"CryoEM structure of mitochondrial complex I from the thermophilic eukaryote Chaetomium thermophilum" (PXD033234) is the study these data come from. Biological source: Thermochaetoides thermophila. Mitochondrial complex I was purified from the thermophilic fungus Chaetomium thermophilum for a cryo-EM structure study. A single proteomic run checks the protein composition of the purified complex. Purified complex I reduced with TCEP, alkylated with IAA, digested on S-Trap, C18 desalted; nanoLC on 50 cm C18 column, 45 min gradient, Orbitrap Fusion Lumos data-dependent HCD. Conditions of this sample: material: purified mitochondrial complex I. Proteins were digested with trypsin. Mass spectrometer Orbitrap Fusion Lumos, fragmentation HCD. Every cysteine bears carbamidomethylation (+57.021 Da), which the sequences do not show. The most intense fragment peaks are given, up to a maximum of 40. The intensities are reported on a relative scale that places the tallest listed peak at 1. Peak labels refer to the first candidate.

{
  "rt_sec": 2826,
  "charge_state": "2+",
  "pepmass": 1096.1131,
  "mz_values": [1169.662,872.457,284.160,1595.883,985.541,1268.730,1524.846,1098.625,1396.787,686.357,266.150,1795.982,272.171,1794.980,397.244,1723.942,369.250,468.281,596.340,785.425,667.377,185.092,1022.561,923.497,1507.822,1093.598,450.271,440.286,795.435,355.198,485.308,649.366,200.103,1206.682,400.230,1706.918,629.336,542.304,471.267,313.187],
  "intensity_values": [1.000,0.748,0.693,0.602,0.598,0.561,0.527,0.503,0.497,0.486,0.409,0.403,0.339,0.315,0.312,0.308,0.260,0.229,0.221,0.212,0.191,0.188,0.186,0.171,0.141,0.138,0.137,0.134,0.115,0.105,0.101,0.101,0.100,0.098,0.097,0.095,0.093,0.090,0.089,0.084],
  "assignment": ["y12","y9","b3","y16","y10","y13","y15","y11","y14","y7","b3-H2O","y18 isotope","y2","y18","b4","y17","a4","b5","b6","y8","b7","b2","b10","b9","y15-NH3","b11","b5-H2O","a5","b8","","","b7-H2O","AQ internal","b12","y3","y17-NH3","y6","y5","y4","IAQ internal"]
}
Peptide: PSVIAQAQQVALLSVGSAAQPR - 99%
Modified residues: none
Molecular formula: C95H163N29O30
Mass error: -0.2 ppm
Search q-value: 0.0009
From protein: NADH-ubiquinone oxidoreductase-like protein (CTHT_0063510, G0SEF0)
Species: Chaetomium thermophilum
Observed mass: 2190.212 Da